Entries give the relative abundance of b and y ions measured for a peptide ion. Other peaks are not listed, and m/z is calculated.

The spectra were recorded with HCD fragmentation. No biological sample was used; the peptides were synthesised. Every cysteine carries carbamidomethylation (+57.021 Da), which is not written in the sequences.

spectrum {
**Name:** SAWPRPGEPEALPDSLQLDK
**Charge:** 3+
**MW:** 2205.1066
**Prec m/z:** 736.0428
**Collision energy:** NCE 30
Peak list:
pk 915.478 1000 [y8]
pk 458.243 478 [y8^2+]
pk 931.486 351 [y17^2+]
pk 1178.559 269 [b11]
pk 881.426 199 [b8]
pk 589.783 154 [b11^2+]
pk 1291.643 137 [b12]
pk 703.398 125 [y6]
pk 818.425 100 [y7]
pk 345.156 85 [b3]
pk 1107.522 83 [b10]
pk 1024.526 81 [y18^2+]
pk 554.265 70 [b10^2+]
pk 147.113 63 [y1]
pk 159.076 61 [b2]
pk 1099.599 57 [y10]
pk 646.325 51 [b12^2+]
pk 503.282 48 [y4]
pk 375.224 47 [y3]
pk 1028.562 46 [y9]
pk 727.872 38 [y13^2+]
pk 598.310 35 [b5]
pk 262.140 26 [y2]
pk 514.785 25 [y9^2+]
pk 663.351 13 [y12^2+]
pk 616.366 13 [y5]
pk 695.362 12 [b6]
}

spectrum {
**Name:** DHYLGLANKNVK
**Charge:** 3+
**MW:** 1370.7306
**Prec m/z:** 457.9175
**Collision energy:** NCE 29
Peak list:
pk 147.113 1000 [y1]
pk 586.262 294 [b5]
pk 253.093 272 [b2]
pk 602.362 188 [y5]
pk 673.399 173 [y6]
pk 560.330 172 [y10^2+]
pk 699.346 123 [b6]
pk 416.156 109 [b3]
pk 337.203 105 [y6^2+]
pk 478.798 100 [y9^2+]
pk 422.256 98 [y8^2+]
pk 246.181 85 [y2]
pk 488.319 81 [y4]
pk 563.786 63 [b10^2+]
pk 393.745 55 [y7^2+]
pk 843.505 47 [y8]
pk 613.320 45 [b11^2+]
pk 360.224 44 [y3]
pk 301.685 38 [y5^2+]
}

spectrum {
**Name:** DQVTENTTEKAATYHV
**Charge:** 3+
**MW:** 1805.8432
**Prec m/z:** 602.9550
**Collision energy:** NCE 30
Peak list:
pk 244.093 1000 [b2]
pk 732.852 774 [y13^2+]
pk 782.386 490 [y14^2+]
pk 118.086 253 [y1]
pk 255.145 238 [y2]
pk 617.807 169 [y11^2+]
pk 789.425 152 [y7]
pk 682.328 141 [y12^2+]
pk 661.330 98 [y6]
pk 343.161 87 [b3]
pk 590.293 83 [y5]
pk 1019.516 81 [y9]
pk 519.256 70 [y4]
pk 418.208 55 [y3]
pk 687.294 54 [b6]
pk 918.468 54 [y8]
pk 510.261 52 [y9^2+]
pk 560.785 41 [y10^2+]
}

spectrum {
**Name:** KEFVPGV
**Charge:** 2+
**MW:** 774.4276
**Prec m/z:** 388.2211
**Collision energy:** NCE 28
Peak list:
pk 272.160 1000 [y3]
pk 504.282 589 [b4]
pk 658.356 219 [b6]
pk 118.086 204 [y1]
pk 258.145 195 [b2]
pk 175.108 103 [y2]
pk 405.213 60 [b3]
pk 371.229 35 [y4]
pk 601.334 25 [b5]
pk 301.171 22 [b5^2+]
pk 329.682 8 [b6^2+]
pk 252.644 1 [b4^2+]
}

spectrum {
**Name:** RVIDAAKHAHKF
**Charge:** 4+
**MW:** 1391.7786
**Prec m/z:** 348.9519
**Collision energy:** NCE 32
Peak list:
pk 256.177 1000 [b2]
pk 484.288 368 [b4]
pk 369.261 301 [b3]
pk 294.181 235 [y2]
pk 431.240 175 [y3]
pk 639.336 165 [y5]
pk 502.277 99 [y4]
pk 320.172 97 [y5^2+]
pk 419.738 95 [y7^2+]
pk 166.086 88 [y1]
pk 512.770 83 [y9^2+]
pk 384.219 68 [y6^2+]
}

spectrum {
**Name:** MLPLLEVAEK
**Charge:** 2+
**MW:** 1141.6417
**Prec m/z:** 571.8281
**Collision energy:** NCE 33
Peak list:
pk 449.766 1000 [y8^2+]
pk 898.524 537 [y8]
pk 688.388 408 [y6]
pk 801.472 188 [y7]
pk 245.132 131 [b2]
pk 575.304 109 [y5]
pk 446.261 87 [y4]
pk 347.193 55 [y3]
pk 147.113 41 [y1]
pk 276.155 28 [y2]
pk 506.308 15 [y9^2+]
pk 1011.608 12 [y9]
pk 455.269 9 [b4]
pk 401.239 3 [y7^2+]
pk 568.353 2 [b5]
}